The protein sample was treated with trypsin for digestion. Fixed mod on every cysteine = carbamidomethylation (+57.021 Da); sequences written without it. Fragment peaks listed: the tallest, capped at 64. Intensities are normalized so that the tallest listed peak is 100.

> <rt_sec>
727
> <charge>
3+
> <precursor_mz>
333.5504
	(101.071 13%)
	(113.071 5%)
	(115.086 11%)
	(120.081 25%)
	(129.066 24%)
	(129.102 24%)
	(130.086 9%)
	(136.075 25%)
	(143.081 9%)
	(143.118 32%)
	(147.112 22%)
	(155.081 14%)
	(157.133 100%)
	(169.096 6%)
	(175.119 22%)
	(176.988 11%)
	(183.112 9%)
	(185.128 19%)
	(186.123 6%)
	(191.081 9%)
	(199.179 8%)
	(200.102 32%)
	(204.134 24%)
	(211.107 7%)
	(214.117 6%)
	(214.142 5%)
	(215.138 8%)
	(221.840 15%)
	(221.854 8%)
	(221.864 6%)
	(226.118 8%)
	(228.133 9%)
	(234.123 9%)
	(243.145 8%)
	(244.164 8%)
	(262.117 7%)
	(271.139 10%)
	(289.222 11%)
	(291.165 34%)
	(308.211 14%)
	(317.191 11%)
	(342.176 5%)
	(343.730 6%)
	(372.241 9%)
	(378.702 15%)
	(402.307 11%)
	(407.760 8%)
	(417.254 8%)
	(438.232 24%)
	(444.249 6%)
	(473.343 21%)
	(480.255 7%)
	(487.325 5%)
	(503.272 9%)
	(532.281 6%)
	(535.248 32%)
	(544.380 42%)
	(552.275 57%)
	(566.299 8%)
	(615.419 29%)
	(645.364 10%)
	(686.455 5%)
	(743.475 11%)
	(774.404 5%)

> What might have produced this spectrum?
AIAGAAAALK[Methyl]K (confidence 90%)

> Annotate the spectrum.
y1-H2O+ (129.102); y1-NH3+ (130.086); y1+ (147.112); a2+ (157.133); b2+ (185.128); internal AGA (200.102); internal AAA (214.117); internal AGAA (271.139); y2+ (289.222); y6++ (308.211); y7++ (343.730); y8++ (372.241); y3+ (402.307); y9++ (407.760); y4+ (473.343); y5+ (544.380); y6+ (615.419); y7+ (686.455); y8+ (743.475)